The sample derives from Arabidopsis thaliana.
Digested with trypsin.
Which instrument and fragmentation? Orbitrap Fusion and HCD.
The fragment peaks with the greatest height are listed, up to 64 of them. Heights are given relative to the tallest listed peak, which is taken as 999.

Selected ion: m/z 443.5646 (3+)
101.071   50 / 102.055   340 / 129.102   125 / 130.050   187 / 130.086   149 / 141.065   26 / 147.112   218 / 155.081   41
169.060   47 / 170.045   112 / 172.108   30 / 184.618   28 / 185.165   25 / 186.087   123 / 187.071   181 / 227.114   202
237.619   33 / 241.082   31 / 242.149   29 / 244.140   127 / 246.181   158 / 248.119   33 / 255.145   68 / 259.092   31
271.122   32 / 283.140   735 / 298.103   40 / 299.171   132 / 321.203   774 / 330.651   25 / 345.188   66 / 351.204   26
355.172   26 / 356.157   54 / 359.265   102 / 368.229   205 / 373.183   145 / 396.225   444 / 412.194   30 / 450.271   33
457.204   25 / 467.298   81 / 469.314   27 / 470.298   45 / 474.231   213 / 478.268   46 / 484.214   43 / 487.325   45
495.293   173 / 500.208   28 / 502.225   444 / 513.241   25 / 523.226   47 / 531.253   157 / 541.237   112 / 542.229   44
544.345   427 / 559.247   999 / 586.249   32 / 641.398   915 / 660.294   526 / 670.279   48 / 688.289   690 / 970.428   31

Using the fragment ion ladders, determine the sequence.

Precursor (3+) at m/z 443.5646: neutral mass 1327.672 Da.

y series | from C-terminus | start H2O + H+ (19.018):
y1 147.112: +128.094 = K
y2 246.181: +99.069 = V
y3 359.265: +113.084 = L/I
y4 487.325: +128.060 = Q
y5 544.345: +57.020 = G
y6 641.398: +97.053 = P
Final y -> MH+: 687.28 = a stretch that the mass alone does not identify

Stepping through the b ions from the N-terminus, beginning from a proton (1.007):
b2 244.140: +243.133 = possibly D + K, or R + S
b3 373.183: +129.043 = E
b4 502.225: +129.042 = E
b5 559.247: +57.022 = G
b6 688.289: +129.042 = E
b ion 970.428: +282.139 = a stretch that the mass alone does not identify
Difference between MH+ less water and the last b ion: 340.24 = a stretch that the mass alone does not identify

Together the steps give <243.133>EEGEPGQLVK, with each open stretch written as its mass. Each L may be isoleucine.

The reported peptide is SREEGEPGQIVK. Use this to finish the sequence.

SR accounts for the 243.133 gap (calc. 243.133).
Total: 1327.673 Da calculated, 1327.672 Da from the precursor.

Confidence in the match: firm
Interpreted peaks: 559.247 b5, 641.398 y6, 321.203 y6^2, 283.140 int PGQ, 688.289 b6, 660.294 a6, 502.225 b4, 396.225 int PGQI, 544.345 y5, 102.055 imm. E, 147.112 y1, 474.231 a4, 227.114 b2-17, 187.071 int EG, 495.293 int PGQIV, 246.181 y2, 531.253 a5, 130.086 y1-17, 373.183 b3, 299.171 int GQI, 244.140 b2, 129.102 y1-18, 186.087 int GQ, 541.237 b5-18, 359.265 y3, 345.188 a3, 356.157 b3-17, 101.071 imm. Q, 670.279 b6-18, 169.060 int EG-18, 487.325 y4, 470.298 y4-17, 484.214 b4-18, 155.081 int PG, 271.122 b5-18^2, 970.428 b9, 259.092 int EE, 241.082 int EE-18, 242.149 int QI, 469.314 y4-18, 355.172 b3-18